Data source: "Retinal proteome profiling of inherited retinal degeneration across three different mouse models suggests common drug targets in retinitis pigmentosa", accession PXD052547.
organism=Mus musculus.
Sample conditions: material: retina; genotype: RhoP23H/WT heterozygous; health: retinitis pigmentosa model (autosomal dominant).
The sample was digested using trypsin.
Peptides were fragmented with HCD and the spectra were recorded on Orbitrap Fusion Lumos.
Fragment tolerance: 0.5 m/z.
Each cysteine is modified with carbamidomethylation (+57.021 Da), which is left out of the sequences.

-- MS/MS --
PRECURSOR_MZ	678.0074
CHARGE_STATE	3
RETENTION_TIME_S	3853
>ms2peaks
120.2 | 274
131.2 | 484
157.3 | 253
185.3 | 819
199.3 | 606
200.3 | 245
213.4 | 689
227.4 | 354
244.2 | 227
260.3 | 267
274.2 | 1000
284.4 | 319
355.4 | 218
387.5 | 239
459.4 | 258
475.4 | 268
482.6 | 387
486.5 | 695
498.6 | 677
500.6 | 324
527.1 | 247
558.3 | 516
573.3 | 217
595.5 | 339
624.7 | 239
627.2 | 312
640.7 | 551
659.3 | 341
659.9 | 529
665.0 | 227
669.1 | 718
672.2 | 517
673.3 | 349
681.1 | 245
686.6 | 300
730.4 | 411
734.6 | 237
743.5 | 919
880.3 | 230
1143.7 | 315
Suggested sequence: ICYEEDEHILGVVGGTLK
Probability correct: 90%
Modifications: only the fixed ones
Formula: C89H142N22O30S
Mass error: +1.0 ppm
Share of listed intensity explained: 22%
Bonds covered: 6 of 17
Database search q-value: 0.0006
Protein match: Guanylate cyclase soluble subunit alpha-1 (Gucy1a1, Q9ERL9)
Neutral mass: 2031.000 Da
Residues whose order the peaks leave open: Y3-I9, G11-V13, G14-T16, L17-K18
What each peak is: [(260.3, "y2"), (274.2, "b2"), (475.4, "y5"), (595.5, "b9++"), (640.7, "y17+++"), (672.2, "precursor-H2O+++"), (730.4, "y8"), (880.3, "y16++")]